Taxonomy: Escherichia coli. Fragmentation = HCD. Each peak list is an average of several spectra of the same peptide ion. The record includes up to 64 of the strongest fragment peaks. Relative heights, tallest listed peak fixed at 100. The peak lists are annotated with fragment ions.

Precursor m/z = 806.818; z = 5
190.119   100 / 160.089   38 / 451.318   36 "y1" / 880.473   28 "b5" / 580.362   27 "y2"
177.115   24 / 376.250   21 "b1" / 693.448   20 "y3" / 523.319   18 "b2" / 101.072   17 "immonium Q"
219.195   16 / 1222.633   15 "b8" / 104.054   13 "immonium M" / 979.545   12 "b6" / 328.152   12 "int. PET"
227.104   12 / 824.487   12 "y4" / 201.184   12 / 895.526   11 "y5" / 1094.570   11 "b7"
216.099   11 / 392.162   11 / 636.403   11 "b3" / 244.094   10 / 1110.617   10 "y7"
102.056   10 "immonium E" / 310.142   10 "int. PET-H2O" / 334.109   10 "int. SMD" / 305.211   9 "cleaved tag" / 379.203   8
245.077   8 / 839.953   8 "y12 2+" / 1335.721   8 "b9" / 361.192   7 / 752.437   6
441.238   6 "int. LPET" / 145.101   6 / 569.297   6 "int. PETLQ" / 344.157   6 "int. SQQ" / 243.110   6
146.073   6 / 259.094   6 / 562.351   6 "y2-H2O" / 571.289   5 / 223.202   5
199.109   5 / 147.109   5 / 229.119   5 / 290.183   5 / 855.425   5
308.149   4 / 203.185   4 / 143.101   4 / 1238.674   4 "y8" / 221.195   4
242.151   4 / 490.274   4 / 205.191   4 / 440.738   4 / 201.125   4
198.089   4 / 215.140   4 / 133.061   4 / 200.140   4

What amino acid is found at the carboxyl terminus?
Lysine, written K.

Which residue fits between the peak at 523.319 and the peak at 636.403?
Measured gap 113.084 versus residue mass 113.084: a match to leucine or isoleucine (L/I).

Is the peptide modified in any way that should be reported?
Yes, the peptide bears an iTRAQ 8-plex tag on the N-terminus and an iTRAQ 8-plex tag on K30.

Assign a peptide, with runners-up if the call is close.
1. (+304.21)-AFLDEVDQLSQQNISMDLPETLQSQAMLEK(+304.21): 99%